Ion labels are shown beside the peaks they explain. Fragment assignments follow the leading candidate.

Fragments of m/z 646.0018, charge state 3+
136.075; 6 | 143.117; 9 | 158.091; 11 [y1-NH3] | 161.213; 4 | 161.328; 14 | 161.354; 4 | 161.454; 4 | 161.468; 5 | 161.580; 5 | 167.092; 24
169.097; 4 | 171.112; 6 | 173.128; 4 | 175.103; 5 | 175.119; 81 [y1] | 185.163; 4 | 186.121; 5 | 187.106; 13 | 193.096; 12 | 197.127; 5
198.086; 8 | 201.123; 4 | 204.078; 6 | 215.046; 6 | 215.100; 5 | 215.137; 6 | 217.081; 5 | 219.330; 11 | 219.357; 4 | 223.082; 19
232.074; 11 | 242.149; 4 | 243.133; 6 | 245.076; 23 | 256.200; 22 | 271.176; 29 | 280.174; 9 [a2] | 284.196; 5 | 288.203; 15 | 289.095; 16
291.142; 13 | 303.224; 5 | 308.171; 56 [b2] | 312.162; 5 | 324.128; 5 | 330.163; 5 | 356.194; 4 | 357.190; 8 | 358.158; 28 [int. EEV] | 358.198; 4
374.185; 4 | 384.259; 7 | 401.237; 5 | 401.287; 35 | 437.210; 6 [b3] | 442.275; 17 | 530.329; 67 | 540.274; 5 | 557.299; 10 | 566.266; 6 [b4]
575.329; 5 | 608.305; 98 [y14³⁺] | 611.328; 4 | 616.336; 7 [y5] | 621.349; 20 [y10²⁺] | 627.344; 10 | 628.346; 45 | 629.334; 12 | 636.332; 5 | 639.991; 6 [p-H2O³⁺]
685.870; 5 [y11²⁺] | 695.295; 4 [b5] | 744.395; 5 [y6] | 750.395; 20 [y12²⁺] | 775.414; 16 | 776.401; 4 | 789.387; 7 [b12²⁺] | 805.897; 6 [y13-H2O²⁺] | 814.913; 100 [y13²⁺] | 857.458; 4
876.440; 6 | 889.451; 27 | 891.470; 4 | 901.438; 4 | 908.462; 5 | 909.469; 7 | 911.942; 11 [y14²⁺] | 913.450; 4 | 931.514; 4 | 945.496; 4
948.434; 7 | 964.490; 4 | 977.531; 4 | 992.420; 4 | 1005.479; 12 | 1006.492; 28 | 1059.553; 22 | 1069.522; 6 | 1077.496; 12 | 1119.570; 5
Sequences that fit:
- IH(cam)EEEVRELQEQLAR 0.60
- (cam)-IHEEEVRELQEQLAR 0.30
Localization is not certain.
Organism: Homo sapiens
Observed mass: 1934.984 Da

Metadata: The sample derives from Homo sapiens. Pulverized frozen autopsy tissue extracted with 0.2% RapiGest in ammonium bicarbonate, pooled by tissue type, reduced with DTT, alkylated with iodoacetamide, trypsin digested; label-free LC-MS/MS on Q Exactive HF-X. Recorded for this sample: material: medulla oblongata; clinical group: normal. Protease: trypsin. These are HCD spectra.